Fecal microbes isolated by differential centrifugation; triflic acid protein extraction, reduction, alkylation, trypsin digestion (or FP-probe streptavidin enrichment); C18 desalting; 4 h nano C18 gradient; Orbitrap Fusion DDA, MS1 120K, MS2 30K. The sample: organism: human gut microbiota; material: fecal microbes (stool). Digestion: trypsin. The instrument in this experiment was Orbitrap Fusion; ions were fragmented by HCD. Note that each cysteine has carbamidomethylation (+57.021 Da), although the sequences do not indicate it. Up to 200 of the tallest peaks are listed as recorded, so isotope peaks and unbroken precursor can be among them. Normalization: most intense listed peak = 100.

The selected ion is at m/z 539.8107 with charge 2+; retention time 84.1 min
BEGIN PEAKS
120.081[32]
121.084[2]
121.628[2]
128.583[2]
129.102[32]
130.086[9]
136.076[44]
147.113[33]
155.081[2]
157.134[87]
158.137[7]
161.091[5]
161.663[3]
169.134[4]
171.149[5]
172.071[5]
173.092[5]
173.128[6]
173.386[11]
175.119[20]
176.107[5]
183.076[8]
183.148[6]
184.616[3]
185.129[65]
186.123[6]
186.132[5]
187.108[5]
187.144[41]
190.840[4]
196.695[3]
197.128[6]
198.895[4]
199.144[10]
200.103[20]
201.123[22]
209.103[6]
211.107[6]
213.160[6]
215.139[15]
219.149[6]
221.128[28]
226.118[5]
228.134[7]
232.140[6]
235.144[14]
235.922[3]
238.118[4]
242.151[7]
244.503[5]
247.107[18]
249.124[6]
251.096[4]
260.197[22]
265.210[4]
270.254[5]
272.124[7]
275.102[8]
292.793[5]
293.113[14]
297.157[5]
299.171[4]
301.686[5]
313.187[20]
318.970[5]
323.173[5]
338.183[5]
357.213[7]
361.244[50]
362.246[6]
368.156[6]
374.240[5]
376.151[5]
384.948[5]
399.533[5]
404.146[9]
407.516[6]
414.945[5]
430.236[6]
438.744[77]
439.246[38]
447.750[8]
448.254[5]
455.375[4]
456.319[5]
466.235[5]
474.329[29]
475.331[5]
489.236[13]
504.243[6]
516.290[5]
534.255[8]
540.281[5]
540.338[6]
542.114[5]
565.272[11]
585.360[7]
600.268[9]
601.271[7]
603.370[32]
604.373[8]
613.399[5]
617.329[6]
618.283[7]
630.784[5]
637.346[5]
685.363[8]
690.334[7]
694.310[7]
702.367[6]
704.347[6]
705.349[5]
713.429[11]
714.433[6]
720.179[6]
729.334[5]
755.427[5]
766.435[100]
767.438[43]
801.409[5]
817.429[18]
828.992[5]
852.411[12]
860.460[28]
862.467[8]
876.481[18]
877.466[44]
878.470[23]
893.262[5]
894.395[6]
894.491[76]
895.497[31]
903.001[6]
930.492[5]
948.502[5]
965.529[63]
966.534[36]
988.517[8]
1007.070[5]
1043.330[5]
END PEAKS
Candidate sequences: {"LAQYELTLK": 0.99}
Chemical formula: C50H83N11O15 | Monoisotopic mass: 1077.6070 Da | Backbone bonds with an ion: 8 of 8 | Measured neutral mass: 1077.607 Da
Annotated peaks: y1-H2O (129.102) | y1-NH3 (130.086) | imm. Y (136.076) | y1 (147.113) | a2 (157.134) | a2 isotope (158.137) | b2 (185.129) | b2 isotope (186.132) | int(LT-CO) (187.144) | int(LT-H2O) (197.128) | int(AQ) (200.103) | int(LT) (215.139) | y2 (260.197) | int(YE-H2O) (275.102) | int(YE) (293.113) | b3 (313.187) | y3 (361.244) | y3 isotope (362.246) | y7-H2O^2 (438.744) | y7-H2O^2 isotope (439.246) | y7^2 (447.750) | y7^2 isotope (448.254) | y4-H2O (456.319) | y4 (474.329) | y4 isotope (475.331) | int(QYEL) (534.255) | y5-H2O (585.360) | y5 (603.370) | y5 isotope (604.373) | y6 (766.435) | y6 isotope (767.438) | b7-H2O (801.409) | y7-H2O (876.481) | y7-NH3 (877.466) | y7-NH3 isotope (878.470) | y7 (894.491) | y7 isotope (895.497) | y8-NH3 (948.502) | y8 (965.529) | y8 isotope (966.534)